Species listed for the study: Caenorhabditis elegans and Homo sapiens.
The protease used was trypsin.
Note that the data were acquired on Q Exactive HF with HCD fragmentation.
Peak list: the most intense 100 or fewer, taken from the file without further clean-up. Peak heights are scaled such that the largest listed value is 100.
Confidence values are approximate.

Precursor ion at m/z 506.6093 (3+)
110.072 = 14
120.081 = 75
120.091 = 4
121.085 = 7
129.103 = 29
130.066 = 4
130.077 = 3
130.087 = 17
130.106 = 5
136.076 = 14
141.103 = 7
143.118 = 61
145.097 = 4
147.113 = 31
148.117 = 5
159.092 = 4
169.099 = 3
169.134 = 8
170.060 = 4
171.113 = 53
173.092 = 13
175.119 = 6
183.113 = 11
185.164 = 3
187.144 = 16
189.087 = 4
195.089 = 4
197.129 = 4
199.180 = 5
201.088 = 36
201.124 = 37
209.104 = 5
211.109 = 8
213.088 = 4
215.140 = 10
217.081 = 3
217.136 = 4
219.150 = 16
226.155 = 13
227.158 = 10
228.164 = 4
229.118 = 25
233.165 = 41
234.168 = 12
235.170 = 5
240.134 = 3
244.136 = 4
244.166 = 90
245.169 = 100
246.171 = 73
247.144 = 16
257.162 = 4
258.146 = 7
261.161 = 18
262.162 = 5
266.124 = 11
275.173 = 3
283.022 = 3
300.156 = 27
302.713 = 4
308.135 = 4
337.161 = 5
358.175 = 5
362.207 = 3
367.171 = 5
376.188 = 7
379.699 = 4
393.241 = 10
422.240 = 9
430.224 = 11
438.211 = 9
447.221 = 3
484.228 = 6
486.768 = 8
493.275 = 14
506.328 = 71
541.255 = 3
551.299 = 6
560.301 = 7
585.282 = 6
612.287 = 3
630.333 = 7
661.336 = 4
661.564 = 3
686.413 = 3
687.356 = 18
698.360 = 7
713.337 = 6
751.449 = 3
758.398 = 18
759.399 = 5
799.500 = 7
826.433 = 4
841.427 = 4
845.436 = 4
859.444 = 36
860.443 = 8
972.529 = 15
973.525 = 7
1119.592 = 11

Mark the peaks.
ion	m/z
y1	147.113
y2	275.173
y3	422.240
y4	493.275
y4²⁺	247.144
y5	630.333
y6	687.356
y7	758.398
y7²⁺	379.699
y8	859.444
y8²⁺	430.224
y9	972.529
y9²⁺	486.768
y10	1119.592
y10²⁺	560.301
b2	171.113
b3	300.156
y1-H2O	129.103
y1-NH3	130.087
y2-H2O	257.162
y2-NH3	258.146
y8-H2O	841.427
y10-H2O²⁺	551.299
a2	143.118
internal AGH	266.124
internal AGHA	337.161
internal EVF-H2O	358.175
internal FLT	362.207
internal TAGH	367.171
internal EVF	376.188
internal AEVF	447.221
internal HAFQ	484.228
imm H	110.072
imm F	120.081
imm F isotope	121.085
y1 isotope	148.117
y7 isotope	759.399
y8 isotope	860.443
y9 isotope	973.525

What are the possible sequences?
VAEVFLTAGHAFQK
Estimated confidence: very strong
Not ruled out: nothing close

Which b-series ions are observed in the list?
b2 and b3.